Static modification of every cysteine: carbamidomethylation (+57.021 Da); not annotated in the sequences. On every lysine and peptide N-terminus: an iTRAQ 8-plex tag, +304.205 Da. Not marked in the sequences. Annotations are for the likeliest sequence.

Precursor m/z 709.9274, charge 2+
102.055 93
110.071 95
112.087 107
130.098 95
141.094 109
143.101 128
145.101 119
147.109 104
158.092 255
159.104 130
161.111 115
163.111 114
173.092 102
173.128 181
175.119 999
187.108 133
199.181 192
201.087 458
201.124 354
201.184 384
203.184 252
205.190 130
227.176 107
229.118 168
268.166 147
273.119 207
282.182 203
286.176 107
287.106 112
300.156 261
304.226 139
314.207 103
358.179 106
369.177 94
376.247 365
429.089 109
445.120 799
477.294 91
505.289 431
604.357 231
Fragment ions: y1 = 175.119, b2 = 505.289, b1 = 376.247, y1-NH3 = 158.092, b3 = 604.357, y2-NH3 = 273.119, int. VVS-H2O = 268.166, int. VVS = 286.176, immonium R-NH3 = 112.087, int. SLL = 314.207, immonium E = 102.055, a2 = 477.294
Putative peptide: AEVVSLLLDR
Conf.: 90%
Calculated mass: 1417.8447 Da
Mass error: -3.2 ppm
Matched intensity: 37%
Neutral mass: 1417.840 Da
Residues whose order the peaks leave open: V4-D9

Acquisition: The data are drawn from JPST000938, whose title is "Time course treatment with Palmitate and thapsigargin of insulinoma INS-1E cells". The sample material stems from Rattus rattus. Conditions of this sample: material: INS-1E insulinoma cells; strain: INS-1E. Enzyme: trypsin. Mass spectrometer: LTQ Orbitrap Velos. Fragmentation method: HCD.